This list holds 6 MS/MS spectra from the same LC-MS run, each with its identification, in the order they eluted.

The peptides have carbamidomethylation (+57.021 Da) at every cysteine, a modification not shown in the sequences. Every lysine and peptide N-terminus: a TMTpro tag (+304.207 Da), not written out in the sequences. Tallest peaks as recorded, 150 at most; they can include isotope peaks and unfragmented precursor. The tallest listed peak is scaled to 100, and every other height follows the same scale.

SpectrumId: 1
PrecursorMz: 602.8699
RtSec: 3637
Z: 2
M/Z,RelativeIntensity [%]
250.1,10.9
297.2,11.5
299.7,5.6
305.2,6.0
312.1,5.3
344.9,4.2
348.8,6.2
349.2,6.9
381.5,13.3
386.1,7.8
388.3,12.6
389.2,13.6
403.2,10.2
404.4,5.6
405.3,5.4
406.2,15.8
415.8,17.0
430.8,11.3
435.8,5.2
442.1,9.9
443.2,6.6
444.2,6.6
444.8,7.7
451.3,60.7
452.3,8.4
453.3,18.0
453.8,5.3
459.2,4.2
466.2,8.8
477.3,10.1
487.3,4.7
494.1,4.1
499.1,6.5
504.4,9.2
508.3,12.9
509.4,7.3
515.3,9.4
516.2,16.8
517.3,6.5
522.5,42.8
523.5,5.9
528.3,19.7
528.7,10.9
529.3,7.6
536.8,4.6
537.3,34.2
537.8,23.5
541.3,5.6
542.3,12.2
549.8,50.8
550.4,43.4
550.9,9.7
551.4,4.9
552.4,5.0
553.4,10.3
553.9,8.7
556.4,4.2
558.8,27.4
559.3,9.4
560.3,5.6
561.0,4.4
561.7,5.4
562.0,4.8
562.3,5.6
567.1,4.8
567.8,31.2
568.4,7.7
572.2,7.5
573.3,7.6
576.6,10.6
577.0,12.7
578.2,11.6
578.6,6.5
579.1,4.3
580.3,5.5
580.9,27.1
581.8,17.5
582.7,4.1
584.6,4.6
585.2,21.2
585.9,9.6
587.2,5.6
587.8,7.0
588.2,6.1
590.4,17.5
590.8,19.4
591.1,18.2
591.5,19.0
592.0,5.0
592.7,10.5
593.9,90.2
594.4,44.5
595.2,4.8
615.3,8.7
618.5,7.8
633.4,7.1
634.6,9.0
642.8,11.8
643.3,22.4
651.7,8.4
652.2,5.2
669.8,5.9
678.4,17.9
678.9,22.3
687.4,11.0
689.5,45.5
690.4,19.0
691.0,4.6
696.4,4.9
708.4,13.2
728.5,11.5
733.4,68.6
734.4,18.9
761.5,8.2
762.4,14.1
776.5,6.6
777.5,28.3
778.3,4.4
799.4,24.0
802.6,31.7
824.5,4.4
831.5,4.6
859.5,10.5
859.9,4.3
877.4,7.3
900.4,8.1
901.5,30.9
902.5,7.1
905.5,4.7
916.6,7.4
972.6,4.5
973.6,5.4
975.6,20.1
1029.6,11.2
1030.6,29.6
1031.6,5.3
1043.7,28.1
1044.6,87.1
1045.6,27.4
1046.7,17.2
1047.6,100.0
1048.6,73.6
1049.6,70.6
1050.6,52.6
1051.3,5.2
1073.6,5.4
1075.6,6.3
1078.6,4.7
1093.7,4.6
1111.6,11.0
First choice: TALVLGGNR - 90%
Fragment matches:
* 403.2 = y4
* 406.2 = b1
* 459.2 = b2-H2O
* 477.3 = b2
* 516.2 = y5
* 517.3 = y5+i
* 562.3 = a3
* 590.4 = b3
* 593.9 = parent-H2O(2+)
* 615.3 = y6
* 689.5 = b4
* 690.4 = b4+i
* 728.5 = y7
* 799.4 = y8
* 802.6 = b5
* 859.5 = b6
* 916.6 = b7
* 1030.6 = b8
* 1031.6 = b8+i

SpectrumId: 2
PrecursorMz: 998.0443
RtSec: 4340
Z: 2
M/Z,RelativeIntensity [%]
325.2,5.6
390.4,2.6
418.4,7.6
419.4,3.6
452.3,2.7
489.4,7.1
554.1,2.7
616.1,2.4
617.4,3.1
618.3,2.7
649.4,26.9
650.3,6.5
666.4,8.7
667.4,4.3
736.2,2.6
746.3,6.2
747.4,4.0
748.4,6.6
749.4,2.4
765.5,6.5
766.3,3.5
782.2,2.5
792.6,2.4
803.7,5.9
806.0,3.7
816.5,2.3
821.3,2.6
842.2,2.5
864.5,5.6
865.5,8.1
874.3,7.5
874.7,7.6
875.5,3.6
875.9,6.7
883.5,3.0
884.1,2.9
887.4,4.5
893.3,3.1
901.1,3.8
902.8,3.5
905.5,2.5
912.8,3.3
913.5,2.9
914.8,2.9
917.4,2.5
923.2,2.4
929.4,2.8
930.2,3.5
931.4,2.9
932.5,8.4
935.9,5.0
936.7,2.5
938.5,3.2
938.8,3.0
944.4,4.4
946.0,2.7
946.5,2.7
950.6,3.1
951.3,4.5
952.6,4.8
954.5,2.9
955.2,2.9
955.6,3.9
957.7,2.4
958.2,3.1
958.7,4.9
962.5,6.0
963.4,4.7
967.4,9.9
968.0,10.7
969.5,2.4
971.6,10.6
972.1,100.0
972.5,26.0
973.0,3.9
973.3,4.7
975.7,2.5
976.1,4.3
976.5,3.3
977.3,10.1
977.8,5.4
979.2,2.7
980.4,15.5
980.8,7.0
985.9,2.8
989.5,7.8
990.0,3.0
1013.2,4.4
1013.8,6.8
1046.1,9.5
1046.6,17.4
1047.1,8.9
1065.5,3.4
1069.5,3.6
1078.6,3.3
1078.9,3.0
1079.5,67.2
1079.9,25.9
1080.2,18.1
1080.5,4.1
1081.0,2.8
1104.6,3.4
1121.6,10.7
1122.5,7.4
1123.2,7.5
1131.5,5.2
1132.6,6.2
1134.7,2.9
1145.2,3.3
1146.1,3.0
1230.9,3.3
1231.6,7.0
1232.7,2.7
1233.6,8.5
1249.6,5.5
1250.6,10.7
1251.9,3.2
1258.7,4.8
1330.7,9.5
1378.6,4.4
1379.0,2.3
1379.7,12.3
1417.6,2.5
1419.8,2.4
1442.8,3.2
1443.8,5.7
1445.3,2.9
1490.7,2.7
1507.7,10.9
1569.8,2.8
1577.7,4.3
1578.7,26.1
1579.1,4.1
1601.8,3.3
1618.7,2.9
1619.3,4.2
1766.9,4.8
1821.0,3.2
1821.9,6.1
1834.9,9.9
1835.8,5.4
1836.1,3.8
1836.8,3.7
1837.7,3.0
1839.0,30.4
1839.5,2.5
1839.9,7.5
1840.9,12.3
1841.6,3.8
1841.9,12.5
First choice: LAQEQGAEVVLTGYGR - 90%
Fragment matches:
* 390.4 = a1
* 418.4 = b1
* 452.3 = y4
* 489.4 = b2
* 617.4 = b3
* 649.4 = y6-NH3
* 650.3 = y6-NH3+i
* 666.4 = y6
* 667.4 = y6+i
* 746.3 = b4
* 748.4 = y7-NH3
* 749.4 = y7-NH3+i
* 765.5 = y7
* 766.3 = y7+i
* 864.5 = y8
* 913.5 = b6-H2O
* 976.5 = y9-NH3
* 1046.6 = y10-H2O
* 1104.6 = y11-NH3
* 1121.6 = y11
* 1122.5 = y11+i
* 1131.5 = b8
* 1249.6 = y12
* 1442.8 = b11
* 1821.0 = b15

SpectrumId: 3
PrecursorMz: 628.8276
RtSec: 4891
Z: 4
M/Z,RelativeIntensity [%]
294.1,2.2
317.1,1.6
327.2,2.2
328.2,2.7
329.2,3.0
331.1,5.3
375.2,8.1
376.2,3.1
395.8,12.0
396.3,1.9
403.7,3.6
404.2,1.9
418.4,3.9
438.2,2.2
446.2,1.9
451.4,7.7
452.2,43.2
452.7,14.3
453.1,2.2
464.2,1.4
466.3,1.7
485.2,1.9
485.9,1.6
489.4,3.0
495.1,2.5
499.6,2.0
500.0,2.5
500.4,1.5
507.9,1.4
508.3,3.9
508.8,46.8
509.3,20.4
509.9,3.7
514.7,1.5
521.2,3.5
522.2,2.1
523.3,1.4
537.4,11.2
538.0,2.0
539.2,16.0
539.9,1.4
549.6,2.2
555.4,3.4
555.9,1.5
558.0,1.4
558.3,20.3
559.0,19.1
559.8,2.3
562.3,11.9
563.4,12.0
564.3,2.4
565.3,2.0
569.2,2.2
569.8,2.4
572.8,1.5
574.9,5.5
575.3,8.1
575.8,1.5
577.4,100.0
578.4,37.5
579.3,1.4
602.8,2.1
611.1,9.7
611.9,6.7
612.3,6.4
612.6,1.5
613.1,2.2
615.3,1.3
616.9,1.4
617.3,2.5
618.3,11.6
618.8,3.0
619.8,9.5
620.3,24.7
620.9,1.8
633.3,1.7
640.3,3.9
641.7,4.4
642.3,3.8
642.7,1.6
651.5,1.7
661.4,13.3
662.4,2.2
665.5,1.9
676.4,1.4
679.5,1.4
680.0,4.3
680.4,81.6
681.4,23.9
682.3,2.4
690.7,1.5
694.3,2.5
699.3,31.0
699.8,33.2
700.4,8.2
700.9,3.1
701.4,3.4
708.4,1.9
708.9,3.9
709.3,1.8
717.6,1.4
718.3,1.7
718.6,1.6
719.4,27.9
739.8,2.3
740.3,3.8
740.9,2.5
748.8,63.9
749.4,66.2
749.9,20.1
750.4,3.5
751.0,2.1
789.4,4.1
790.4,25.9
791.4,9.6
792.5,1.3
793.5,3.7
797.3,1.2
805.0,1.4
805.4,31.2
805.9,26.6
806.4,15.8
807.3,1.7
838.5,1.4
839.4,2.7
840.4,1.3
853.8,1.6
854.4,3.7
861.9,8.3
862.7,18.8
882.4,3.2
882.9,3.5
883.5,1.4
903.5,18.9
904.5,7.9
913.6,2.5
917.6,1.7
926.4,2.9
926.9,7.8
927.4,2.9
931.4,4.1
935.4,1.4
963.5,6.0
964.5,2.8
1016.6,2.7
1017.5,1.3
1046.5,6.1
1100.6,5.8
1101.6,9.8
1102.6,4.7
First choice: EAGVELIVDQGQYGPWHPGR - 99%
Fragment matches:
* 329.2 = y3
* 375.2 = y6(2+)
* 395.8 = b5(2+)
* 452.2 = b6(2+)
* 508.8 = b7(2+)
* 537.4 = y14(3+)
* 558.3 = b8(2+)
* 562.3 = b3
* 575.3 = y15(3+)
* 618.3 = y16(3+)
* 661.4 = b4
* 662.4 = b4+i
* 699.3 = y12(2+)
* 748.8 = y13(2+)
* 749.4 = y6
* 790.4 = b5
* 791.4 = b5+i
* 805.4 = y14(2+)
* 806.4 = y7
* 807.3 = y7+i
* 861.9 = y15(2+)
* 903.5 = b6
* 904.5 = b6+i
* 1016.6 = b7
* 1017.5 = b7+i

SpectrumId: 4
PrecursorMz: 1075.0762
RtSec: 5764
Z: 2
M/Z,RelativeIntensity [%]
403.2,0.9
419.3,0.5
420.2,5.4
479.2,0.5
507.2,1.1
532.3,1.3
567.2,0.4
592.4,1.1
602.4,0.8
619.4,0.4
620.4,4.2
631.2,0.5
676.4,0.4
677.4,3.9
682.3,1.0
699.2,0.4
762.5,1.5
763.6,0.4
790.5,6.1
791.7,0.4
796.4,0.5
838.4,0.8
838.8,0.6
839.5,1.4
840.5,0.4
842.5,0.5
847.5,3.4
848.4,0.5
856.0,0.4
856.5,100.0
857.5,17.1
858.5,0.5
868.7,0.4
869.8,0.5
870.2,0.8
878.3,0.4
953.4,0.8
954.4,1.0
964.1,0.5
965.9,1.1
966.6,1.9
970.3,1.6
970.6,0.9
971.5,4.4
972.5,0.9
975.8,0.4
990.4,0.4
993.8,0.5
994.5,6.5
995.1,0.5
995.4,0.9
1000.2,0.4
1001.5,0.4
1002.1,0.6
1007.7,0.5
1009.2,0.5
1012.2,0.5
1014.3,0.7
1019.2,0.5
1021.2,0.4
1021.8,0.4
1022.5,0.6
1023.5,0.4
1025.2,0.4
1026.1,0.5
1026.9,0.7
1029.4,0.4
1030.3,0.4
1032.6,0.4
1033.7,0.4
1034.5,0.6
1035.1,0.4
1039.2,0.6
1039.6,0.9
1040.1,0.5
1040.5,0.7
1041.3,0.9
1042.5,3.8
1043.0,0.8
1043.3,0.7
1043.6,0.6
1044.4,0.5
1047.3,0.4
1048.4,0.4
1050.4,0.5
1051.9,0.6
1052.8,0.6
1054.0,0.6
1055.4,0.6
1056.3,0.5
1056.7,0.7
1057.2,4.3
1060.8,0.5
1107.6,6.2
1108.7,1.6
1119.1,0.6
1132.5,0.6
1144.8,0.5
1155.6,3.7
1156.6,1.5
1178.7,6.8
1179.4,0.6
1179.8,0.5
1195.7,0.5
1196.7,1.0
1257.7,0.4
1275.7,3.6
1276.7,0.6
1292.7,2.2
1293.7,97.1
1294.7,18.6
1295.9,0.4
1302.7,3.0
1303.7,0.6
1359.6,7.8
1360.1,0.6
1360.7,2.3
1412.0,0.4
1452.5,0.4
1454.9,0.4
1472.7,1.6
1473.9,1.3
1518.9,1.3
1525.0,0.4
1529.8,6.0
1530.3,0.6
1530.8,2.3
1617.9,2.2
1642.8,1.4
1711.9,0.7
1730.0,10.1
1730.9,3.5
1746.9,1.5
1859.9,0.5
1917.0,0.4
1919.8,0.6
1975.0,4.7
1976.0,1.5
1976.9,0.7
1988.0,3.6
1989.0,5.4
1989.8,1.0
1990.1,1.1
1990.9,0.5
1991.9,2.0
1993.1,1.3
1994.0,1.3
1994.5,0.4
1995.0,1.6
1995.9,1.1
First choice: DSLGLGFLADPQVELDR - 99%
Fragment matches:
* 420.2 = b1
* 620.4 = b3
* 677.4 = b4
* 790.5 = b5
* 791.7 = b5+i
* 847.5 = b6
* 848.4 = b6+i
* 856.5 = y7
* 857.5 = y7+i
* 971.5 = y8
* 972.5 = y8+i
* 994.5 = b7
* 1042.5 = y9
* 1107.6 = b8
* 1108.7 = b8+i
* 1155.6 = y10
* 1156.6 = y10+i
* 1178.7 = b9
* 1275.7 = b10-H2O
* 1276.7 = b10-H2O+i
* 1293.7 = b10
* 1294.7 = b10+i
* 1302.7 = y11
* 1303.7 = y11+i
* 1359.6 = y12
* 1529.8 = y14
* 1617.9 = b13
* 1730.0 = y16
* 1730.9 = y16+i
* 1975.0 = b16
* 1976.0 = b16+i

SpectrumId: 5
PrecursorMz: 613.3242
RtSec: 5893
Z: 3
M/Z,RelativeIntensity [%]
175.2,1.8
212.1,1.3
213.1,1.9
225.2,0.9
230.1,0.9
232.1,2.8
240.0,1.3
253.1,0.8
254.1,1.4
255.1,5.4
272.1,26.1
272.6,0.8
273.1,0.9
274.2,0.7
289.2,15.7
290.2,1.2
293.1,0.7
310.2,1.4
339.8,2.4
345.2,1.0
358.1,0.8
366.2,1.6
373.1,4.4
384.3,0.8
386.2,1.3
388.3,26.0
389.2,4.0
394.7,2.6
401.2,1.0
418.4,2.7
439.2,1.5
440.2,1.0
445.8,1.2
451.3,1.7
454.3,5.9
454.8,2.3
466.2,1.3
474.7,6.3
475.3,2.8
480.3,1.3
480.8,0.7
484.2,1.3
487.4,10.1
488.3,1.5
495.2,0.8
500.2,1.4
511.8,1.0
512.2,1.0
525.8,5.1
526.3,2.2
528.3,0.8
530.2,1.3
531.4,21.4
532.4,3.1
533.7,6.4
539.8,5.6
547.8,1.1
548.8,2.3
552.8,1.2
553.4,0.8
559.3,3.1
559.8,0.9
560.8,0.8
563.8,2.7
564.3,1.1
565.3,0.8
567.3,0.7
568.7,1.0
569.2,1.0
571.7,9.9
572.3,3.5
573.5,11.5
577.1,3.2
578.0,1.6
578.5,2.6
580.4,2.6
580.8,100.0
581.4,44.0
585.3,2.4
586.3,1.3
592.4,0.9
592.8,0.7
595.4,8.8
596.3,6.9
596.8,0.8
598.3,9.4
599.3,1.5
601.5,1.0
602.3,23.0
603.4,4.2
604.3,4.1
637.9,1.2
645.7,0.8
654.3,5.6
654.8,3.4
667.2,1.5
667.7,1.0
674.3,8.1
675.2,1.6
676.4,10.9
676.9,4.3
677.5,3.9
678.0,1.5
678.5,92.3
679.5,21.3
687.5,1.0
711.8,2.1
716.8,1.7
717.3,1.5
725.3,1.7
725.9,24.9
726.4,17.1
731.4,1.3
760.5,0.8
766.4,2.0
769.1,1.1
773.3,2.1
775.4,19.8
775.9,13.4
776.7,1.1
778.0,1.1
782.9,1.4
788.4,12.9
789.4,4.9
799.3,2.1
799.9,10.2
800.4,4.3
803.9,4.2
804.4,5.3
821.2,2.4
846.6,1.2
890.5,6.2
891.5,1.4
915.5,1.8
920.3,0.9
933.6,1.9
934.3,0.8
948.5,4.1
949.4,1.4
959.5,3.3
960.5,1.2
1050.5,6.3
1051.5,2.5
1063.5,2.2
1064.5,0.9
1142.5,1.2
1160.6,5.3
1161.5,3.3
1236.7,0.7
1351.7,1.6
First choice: LLFPDCWDVVGGR - 99%
Fragment matches:
* 232.1 = y2
* 272.1 = y3-NH3
* 289.2 = y3
* 388.3 = y4
* 389.2 = y4+i
* 394.7 = y7(2+)
* 418.4 = b1
* 474.7 = y8(2+)
* 487.4 = y5
* 488.3 = y5+i
* 525.8 = b6(2+)
* 531.4 = b2
* 571.7 = y10-H2O(2+)
* 580.8 = y10(2+)
* 585.3 = y6-NH3
* 602.3 = y6
* 603.4 = y6+i
* 654.3 = y11(2+)
* 676.4 = b8(2+)
* 678.5 = b3
* 679.5 = b3+i
* 725.9 = b9(2+)
* 775.4 = b10(2+) or b4
* 788.4 = y7
* 789.4 = y7+i
* 803.9 = b11(2+)
* 890.5 = b5
* 891.5 = b5+i
* 948.5 = y8
* 949.4 = y8+i
* 1050.5 = b6
* 1051.5 = b6+i
* 1063.5 = y9
* 1064.5 = y9+i
* 1160.6 = y10
* 1161.5 = y10+i

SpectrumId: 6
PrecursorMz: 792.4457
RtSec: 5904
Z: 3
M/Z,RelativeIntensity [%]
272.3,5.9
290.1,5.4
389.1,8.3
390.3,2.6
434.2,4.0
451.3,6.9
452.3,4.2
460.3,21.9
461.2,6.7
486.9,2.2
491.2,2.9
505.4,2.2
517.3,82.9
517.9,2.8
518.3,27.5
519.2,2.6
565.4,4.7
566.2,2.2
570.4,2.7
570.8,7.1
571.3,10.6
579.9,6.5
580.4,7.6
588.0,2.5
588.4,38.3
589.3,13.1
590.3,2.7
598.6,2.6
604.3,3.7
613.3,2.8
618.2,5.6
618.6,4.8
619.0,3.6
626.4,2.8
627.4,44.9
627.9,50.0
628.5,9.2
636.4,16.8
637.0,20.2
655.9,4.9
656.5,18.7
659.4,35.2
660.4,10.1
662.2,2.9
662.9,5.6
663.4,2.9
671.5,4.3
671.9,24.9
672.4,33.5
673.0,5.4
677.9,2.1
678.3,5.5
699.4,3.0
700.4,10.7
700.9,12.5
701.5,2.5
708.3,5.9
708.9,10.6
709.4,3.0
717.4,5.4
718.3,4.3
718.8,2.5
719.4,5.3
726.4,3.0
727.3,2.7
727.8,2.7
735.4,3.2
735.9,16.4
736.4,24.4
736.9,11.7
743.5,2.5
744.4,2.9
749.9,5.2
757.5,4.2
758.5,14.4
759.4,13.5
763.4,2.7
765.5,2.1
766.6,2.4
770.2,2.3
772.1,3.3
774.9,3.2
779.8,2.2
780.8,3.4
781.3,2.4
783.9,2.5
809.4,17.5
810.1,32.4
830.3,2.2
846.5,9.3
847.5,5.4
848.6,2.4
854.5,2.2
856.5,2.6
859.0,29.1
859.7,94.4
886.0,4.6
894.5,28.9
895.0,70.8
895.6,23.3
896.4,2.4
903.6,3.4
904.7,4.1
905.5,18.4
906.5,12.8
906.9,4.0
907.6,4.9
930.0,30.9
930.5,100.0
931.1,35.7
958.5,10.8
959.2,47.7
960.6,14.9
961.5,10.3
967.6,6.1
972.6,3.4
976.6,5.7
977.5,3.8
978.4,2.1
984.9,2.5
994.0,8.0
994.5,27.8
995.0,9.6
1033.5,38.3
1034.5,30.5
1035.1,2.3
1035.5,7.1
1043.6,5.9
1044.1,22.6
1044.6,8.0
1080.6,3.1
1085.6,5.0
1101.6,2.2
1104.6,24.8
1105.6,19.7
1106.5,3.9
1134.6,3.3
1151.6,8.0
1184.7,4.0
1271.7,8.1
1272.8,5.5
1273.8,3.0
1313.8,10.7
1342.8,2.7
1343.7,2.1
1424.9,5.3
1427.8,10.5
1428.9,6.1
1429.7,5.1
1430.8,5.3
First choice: SVLLEGGPTLAGAFVAAGAVDR - 99%
Fragment matches:
* 290.1 = y2
* 389.1 = y3
* 390.3 = y3+i
* 460.3 = y4
* 461.2 = y4+i
* 517.3 = y5
* 571.3 = y6-NH3
* 588.4 = y6
* 589.3 = y6+i
* 604.3 = b3
* 636.4 = b10(2+)
* 659.4 = y7
* 660.4 = y7+i
* 671.9 = b11(2+)
* 708.9 = y15(2+)
* 735.9 = b13(2+)
* 758.5 = y8
* 765.5 = y17(2+)
* 809.4 = b14(2+)
* 846.5 = b5
* 847.5 = b5+i
* 859.0 = b15(2+)
* 894.5 = b16(2+)
* 903.6 = b6
* 905.5 = y9
* 906.5 = y9+i
* 930.5 = b17(2+)
* 958.5 = y10-H2O or b18(2+)
* 960.6 = b7
* 961.5 = b7+i
* 976.6 = y10
* 977.5 = y10+i
* 994.5 = b19(2+)
* 1033.5 = y11
* 1034.5 = y11+i
* 1044.1 = b20(2+)
* 1104.6 = y12
* 1105.6 = y12+i
* 1271.7 = b10
* 1272.8 = b10+i
* 1342.8 = b11
* 1343.7 = b11+i

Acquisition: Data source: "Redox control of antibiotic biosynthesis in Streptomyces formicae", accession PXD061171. Taxon: Streptomyces formicae. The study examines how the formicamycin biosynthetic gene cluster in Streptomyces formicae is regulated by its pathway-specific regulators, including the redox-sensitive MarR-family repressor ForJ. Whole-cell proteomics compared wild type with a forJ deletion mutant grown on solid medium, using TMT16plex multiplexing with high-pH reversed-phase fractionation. Enzyme used for proteolysis: trypsin. Instrument: Orbitrap Eclipse, CID. The fragment scans are low resolution (about ±0.5 m/z).